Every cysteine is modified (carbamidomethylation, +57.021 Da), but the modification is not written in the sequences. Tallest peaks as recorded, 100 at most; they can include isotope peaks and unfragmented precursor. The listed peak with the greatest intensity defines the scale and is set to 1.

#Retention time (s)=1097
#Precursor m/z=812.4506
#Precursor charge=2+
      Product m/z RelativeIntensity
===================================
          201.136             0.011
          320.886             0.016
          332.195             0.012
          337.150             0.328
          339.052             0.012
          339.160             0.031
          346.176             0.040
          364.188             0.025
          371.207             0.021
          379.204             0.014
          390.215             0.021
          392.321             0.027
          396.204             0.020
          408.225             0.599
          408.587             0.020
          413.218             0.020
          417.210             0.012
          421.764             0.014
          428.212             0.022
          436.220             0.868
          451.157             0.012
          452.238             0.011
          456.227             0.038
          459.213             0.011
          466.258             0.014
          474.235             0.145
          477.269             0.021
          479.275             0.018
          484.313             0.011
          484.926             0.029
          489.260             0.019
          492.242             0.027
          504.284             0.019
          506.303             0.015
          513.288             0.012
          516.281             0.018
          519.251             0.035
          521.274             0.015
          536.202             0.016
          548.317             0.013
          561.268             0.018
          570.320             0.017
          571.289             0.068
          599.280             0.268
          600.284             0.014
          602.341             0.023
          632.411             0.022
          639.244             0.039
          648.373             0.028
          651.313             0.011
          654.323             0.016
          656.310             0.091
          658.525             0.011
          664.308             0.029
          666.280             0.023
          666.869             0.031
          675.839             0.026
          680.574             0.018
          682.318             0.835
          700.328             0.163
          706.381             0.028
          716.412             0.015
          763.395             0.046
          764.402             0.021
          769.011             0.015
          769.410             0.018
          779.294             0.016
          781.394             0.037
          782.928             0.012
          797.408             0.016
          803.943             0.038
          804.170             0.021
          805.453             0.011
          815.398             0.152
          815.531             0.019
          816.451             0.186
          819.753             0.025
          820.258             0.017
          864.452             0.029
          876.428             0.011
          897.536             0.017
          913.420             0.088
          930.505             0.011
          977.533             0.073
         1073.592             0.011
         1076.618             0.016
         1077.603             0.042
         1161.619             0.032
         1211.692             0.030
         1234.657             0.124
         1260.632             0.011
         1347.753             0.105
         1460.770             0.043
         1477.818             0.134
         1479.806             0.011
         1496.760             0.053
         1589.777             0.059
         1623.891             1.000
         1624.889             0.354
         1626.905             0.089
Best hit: YLLSAVLTGHRHEK - 90%
Calculated monoisotopic mass: 1622.8893 Da
Explained intensity: 10%
Backbone bonds with an ion: 10 of 13
Source protein: EMILIN-1 (EMILIN1, Q9Y6C2)
Residues: 915-928
Taxon: Homo sapiens
Observed mass: 1622.887 Da
Residues whose order the peaks leave open: Y1-L2, H10-R11, H12-E13
Peak assignments:
m/z 413.22: y3
m/z 706.38: y5
m/z 763.40: y6
m/z 864.45: y7
m/z 977.53: y8
m/z 489.26: y8 2+
m/z 1076.62: y9
m/z 1234.66: y11
m/z 1347.75: y12
m/z 477.27: b4
m/z 548.32: b5
m/z 1211.69: b11
m/z 1477.82: b13
m/z 1460.77: b13-NH3
m/z 803.94: prec-NH3 2+
m/z 764.40: y6 isotope

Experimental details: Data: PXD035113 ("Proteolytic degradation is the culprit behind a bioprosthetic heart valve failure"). The origin of the sample is Homo sapiens. Digestion protease: trypsin. Instrument of acquisition: maXis.